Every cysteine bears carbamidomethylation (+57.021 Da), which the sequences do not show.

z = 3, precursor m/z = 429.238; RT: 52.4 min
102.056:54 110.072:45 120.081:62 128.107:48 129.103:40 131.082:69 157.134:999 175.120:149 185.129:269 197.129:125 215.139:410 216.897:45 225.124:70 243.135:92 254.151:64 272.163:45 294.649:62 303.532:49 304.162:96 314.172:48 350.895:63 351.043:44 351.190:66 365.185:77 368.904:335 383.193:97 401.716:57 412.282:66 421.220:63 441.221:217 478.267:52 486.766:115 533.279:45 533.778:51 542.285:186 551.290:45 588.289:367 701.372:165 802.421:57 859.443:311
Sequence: AIELGTLFHER (0.99)
Modified residues: none
Elemental formula: C58H92N16O17
Calculated monoisotopic mass: 1284.6826 Da
Bond coverage: 9 of 10
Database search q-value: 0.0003
Protein: Aldolase catalytic domain-containing protein (KB449_06480, A0ABT6TCN5)
Location: 125-135
Explained peaks: imm E at 102.056, imm H at 110.072, imm F at 120.081, a2 at 157.134, y1 at 175.120, b2 at 185.129, TL-18 internal at 197.129, TL internal at 215.139, IE-18 internal at 225.124, IE internal at 243.135, LGT-18 internal at 254.151, LGT internal at 272.163, y4^2 at 294.649, y2 at 304.162, b3 at 314.172, y5^2 at 351.190, y6^2 at 401.716, y7-18^2 at 421.220, y3 at 441.221, y8^2 at 486.766, y9-18^2 at 542.285, y9^2 at 551.290, y4 at 588.289, y5 at 701.372, y6 at 802.421, y7 at 859.443

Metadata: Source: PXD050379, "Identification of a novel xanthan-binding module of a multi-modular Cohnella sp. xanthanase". Sample from Cohnella sp. enzyme=trypsin. Spectra were recorded on Q Exactive HF using HCD fragmentation.